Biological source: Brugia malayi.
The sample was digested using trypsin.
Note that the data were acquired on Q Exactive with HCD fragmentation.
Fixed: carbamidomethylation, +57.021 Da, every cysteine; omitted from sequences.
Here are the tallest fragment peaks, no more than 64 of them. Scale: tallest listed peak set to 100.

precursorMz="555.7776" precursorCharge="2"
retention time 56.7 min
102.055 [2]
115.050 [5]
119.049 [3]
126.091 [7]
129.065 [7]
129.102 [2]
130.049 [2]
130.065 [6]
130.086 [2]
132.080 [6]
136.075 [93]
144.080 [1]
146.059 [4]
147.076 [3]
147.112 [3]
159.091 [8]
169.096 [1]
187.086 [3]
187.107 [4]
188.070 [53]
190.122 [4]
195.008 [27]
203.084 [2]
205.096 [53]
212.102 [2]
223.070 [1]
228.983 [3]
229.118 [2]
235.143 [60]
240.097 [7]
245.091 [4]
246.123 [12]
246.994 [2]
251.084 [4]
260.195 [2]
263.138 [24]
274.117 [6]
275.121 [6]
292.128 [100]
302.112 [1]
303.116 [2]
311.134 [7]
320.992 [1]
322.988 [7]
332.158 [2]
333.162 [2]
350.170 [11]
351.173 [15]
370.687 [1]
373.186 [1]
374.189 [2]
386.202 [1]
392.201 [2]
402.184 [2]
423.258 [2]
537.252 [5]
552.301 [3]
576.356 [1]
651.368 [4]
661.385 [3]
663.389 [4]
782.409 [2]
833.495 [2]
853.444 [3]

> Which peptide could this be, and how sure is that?
EQAMVEYLK
Assignment confidence: 99%
Other possibilities: none in contention

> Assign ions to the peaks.
102.055 -> a1, 129.102 -> y1-H2O, 130.086 -> y1-NH3, 136.075 -> imm Y, 147.112 -> y1, 240.097 -> b2-H2O, 260.195 -> y2, 311.134 -> b3-H2O, 423.258 -> y3, 552.301 -> y4, 651.368 -> y5, 782.409 -> y6, 853.444 -> y7

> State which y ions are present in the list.
y1, y2, y3, y4, y5, y6 and y7.

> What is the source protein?
Moesin/ezrin/radixin homolog 1 (Bma-erm-1, A0A0K0J3J0), residues 186 to 194.